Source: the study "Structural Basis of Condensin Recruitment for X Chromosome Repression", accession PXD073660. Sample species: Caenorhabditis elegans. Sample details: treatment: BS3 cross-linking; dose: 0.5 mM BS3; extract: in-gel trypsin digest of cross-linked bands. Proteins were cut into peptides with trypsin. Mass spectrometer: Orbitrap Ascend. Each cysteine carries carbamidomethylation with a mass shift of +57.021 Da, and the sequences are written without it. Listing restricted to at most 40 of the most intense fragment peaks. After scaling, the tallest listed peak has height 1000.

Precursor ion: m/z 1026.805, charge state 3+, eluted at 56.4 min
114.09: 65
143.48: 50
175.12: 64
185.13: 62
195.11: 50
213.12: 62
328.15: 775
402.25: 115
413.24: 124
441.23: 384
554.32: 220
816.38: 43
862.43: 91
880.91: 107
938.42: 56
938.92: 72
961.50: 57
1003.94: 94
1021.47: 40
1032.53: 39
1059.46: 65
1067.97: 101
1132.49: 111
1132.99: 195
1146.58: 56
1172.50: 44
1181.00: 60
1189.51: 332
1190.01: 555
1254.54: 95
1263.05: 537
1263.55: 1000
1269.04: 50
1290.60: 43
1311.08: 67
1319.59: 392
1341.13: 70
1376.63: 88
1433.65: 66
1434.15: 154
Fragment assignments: y1 at 175.12 | y3 at 402.25 | y13^2+ at 816.38 | y14^2+ at 880.91 | y15^2+ at 938.42 | y16^2+ at 1003.94 | y17^2+ at 1067.97 | y18^2+ at 1132.49 | y19^2+ at 1189.51 | y20^2+ at 1263.05 | y21^2+ at 1319.59 | y23^2+ at 1433.65 | b2 at 213.12 | b3 at 328.15 | b4 at 441.23 | b5 at 554.32 | y17-NH3^2+ at 1059.46 | y19-NH3^2+ at 1181.00 | y20-NH3^2+ at 1254.54 | y21-NH3^2+ at 1311.08 | b2-H2O at 195.11 | a1 at 114.09 | a2 at 185.13 | a4 at 413.24 | y15^2+ isotope at 938.92 | y18^2+ isotope at 1132.99 | y19^2+ isotope at 1190.01 | y20^2+ isotope at 1263.55 | y23^2+ isotope at 1434.15
Match: (+42.01)-VADILFNEQMDETEVEERNEQDVQR
ID confidence: 0.90
Runners-up: nothing close
Monoisotopic mass: 3077.3884 Da
Bond coverage: 13 of 24
From protein: Condensin complex subunit dpy-26 (dpy-26, G5EGE9)
Residues: 685-709
Species: Caenorhabditis elegans
Neutral mass: 3077.393 Da
Residues the ladder does not order: V1-A2, T13-D22, V23-Q24